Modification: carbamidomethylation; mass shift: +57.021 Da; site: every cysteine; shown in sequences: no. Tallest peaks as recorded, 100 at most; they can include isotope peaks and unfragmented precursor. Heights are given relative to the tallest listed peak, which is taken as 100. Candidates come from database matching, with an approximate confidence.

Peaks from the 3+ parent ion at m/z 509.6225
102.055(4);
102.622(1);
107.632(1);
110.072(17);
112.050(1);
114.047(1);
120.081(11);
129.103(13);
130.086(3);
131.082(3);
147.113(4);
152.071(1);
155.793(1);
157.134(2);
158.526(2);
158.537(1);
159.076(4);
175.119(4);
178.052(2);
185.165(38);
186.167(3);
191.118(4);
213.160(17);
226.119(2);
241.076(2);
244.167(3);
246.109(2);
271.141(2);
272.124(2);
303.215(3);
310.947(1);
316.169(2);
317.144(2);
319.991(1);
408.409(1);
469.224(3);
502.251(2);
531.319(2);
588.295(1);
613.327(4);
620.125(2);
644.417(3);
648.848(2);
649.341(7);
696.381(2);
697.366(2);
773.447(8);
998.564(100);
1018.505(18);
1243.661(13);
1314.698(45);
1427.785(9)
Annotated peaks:
- y1 +R, 175.119
- y2 +K, 303.215
- y4 +VE, 531.319
- y5 +L, 644.417
- y6 +E, 773.447
- y8 +PQ, 998.564
- y11 +SGT, 1243.661
- y12 +A, 1314.698
- y13 +L, 1427.785
- b2 +VL, 213.160
- y11-H2O^2, 613.327
- y12-H2O^2, 648.848
- y12-NH3^2, 649.341
- a2, 185.165
- AS-CO internal, 131.082
- AS internal, 159.076
- PQ internal, 226.119
- SGT internal, 246.109
- ASGT internal, 317.144
- imm E, 102.055
- a2+i, 186.167
Candidates:
  VLASGTPQELVEKR, 0.99
PTMs: none
Formula: C66H115N19O22
Monoisotopic mass: 1525.8464 Da
Intensity explained: 71%
Protein's organism: Escherichia coli
Measured neutral mass: 1525.846 Da
Residues the ladder does not order: S4-T6, P7-Q8, V11-E12

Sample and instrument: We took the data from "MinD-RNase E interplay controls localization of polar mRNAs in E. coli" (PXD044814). The sample originates from Escherichia coli. Sample details: strain: chi1488 (minicell-producing); material: minicells (cell poles); extract: anti-GFP pull-down of MS2-GFP-bound RNA, on-bead tryptic digest. Enzymatic digestion was performed using trypsin. Recorded on Q Exactive Plus. Peaks come from MaxQuant's processed lists, in which most multiply charged fragments are given as 1+.